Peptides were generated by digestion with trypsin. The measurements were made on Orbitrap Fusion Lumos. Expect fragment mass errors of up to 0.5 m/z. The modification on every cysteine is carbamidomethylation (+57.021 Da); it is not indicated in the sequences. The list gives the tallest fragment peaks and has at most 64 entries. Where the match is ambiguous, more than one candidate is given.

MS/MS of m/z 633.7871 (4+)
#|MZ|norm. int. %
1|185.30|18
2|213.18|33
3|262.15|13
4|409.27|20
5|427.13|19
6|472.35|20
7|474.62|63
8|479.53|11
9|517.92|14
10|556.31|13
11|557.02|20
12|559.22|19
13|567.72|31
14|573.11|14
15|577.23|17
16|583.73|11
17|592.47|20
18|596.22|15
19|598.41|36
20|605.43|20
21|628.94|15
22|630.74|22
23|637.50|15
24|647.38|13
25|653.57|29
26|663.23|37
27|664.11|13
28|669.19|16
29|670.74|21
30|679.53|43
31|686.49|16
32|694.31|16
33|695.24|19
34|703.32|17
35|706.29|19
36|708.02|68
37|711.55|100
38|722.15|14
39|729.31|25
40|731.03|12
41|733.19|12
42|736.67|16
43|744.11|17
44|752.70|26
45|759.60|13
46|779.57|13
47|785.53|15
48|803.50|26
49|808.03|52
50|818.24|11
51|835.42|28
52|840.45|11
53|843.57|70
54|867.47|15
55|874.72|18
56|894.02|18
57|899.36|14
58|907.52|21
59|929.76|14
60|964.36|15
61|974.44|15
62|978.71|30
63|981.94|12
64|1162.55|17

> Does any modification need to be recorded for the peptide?
Yes. Present: oxidation on M1 and oxidation on M19.

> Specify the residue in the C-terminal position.
It is lysine (K).

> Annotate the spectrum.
{"b2": 262.15, "b3": 409.27, "y12+++": 474.62, "b5-H2O": 559.22, "b5": 577.23, "y5-H2O": 598.41, "y10++": 605.43, "y11++": 663.23, "b6": 706.29, "y12++": 711.55, "b7-NH3": 818.24, "b7": 835.42, "y7": 867.47, "b8": 964.36, "y16++": 978.71}

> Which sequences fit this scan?
M(ox)NFPAEEEFPDLTKHNNHM(ox)AK - almost certain

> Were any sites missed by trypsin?
1, after K14.

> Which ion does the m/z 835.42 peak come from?
The peak at m/z 835.42 belongs to b7, i.e. the first 7 residues (MNFPAEE), charge 1+.

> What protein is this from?
Creatine kinase M-type (CKM, A0A6J0T6F6), residues 12 to 32.

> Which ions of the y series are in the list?
y7, y10, y11, y12 and y16.